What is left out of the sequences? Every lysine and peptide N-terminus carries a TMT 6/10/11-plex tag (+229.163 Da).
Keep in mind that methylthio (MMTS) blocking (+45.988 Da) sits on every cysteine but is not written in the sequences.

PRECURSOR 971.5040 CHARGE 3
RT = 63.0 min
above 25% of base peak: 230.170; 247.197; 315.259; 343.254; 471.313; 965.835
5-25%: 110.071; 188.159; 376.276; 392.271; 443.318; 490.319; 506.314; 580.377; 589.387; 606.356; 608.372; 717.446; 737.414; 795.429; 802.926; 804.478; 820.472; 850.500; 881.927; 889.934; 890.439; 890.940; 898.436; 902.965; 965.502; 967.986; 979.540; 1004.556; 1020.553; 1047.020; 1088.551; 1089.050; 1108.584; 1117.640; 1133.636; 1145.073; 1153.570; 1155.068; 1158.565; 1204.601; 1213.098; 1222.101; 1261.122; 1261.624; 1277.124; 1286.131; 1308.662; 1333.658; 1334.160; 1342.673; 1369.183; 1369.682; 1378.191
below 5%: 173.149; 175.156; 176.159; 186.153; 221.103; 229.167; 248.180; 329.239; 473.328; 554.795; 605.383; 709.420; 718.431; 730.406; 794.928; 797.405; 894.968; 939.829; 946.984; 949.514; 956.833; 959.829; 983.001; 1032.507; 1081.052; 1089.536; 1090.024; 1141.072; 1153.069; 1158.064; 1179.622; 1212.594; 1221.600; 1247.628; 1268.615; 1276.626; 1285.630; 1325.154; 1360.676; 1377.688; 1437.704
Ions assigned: no assignments
Match: unassigned
Neutral mass: 2911.490 Da

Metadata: Biological source: Mus musculus. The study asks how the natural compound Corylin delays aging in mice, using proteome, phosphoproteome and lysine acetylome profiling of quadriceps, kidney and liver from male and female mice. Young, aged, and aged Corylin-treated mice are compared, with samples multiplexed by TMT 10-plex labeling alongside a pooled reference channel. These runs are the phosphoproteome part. Recorded for this sample: strain: C57BL/6J; material: quadriceps muscle; extract: TiO2 phosphopeptide enrichment (acetyl-lysine flow-through); sex: female; mixed groups: young, aged, aged + Corylin, pooled reference. Proteolysis: trypsin. The data come from Orbitrap Fusion Lumos.